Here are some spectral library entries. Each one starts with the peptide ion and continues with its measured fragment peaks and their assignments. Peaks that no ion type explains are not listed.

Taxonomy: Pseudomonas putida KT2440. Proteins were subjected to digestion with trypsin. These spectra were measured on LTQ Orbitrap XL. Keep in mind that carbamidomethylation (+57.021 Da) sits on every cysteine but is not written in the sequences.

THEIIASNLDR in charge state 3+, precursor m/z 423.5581
(110.07 47) <Imm-H>
(175.12 604) <y1>
(239.11 321) <b2>
(290.14 133) <y2>
(368.16 754) <b3>
(403.23 337) <y3>
(481.24 999) <b4>
(517.27 357) <y4>
(587.28 49) <y5-17>
(594.32 196) <b5>
(604.30 474) <y5>
(675.34 169) <y6>
Match confidence: confident